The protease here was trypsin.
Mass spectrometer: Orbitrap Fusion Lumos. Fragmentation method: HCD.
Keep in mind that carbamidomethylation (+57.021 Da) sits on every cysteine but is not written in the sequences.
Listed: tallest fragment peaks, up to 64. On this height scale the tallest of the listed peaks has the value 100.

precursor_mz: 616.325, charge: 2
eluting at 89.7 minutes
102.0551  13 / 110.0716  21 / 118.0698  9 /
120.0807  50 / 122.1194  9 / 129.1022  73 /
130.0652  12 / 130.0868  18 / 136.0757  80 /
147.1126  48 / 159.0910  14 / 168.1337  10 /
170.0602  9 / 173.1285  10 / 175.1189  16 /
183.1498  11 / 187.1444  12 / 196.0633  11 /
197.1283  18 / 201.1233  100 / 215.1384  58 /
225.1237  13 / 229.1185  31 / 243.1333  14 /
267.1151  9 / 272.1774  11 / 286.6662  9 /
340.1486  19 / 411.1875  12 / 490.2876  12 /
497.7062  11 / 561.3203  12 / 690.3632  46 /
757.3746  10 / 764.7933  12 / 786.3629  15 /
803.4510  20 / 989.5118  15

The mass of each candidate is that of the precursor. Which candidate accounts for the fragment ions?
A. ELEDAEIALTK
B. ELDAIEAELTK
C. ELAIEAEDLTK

The answer is B. The number of matched b and y ions is 3 for A, 7 for B and 3 for C.

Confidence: firm
Peak annotations: {"y1": 147.1126, "y4": 490.2876, "y5": 561.3203, "y6": 690.3632, "y7": 803.4510, "y9": 989.5118, "b2": 243.1333, "y1-H2O": 129.1022, "y1-NH3": 130.0868, "b2-H2O": 225.1237, "b3-H2O": 340.1486, "b4-H2O": 411.1875, "a1": 102.0551, "a2": 215.1384}